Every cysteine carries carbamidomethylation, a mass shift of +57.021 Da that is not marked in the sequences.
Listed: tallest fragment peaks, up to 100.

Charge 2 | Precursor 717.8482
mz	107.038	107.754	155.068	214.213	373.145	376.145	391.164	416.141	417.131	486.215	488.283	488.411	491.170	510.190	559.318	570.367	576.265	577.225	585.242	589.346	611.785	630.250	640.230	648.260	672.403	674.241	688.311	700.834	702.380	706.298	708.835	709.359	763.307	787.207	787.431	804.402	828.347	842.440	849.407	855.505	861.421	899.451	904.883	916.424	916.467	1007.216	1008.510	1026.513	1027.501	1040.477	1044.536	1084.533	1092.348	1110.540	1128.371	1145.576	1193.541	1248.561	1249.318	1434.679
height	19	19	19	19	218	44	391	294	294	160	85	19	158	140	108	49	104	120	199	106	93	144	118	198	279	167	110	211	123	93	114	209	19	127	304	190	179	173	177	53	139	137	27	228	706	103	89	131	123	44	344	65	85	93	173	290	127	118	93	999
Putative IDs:
1) ASMTQEDLAELAR [99%]
Mods: none
Monoisotopic mass: 1433.6820 Da
Precursor error: -0.1 ppm
Matched intensity: 46%
Bonds covered: 7 of 12
Peak labels: 488.283 = y4, 559.318 = y5, 672.403 = y6, 787.431 = y7, 916.467 = y8, 1044.536 = y9, 1145.576 = y10, 391.164 = b4, 648.260 = b6, 899.451 = y8-NH3, 1026.513 = y9-H2O, 1027.501 = y9-NH3, 630.250 = b6-H2O, 708.835 = p-H2O 2+, 1434.679 = p, 486.215 = internal QEDL

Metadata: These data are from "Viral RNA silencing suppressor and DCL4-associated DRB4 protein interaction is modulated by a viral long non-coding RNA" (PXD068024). Sampled organism(s): Nicotiana benthamiana. The sample: material: leaf; treatment: TurboID-EYFP-p14 (bait); extract: streptavidin enrichment of biotinylated proteins; dose: 200 µM biotin; time: 40 h post-infiltration plus 6 h biotin; method: timsTOF Pro 2, DDA. Enzymatic digestion was performed using trypsin.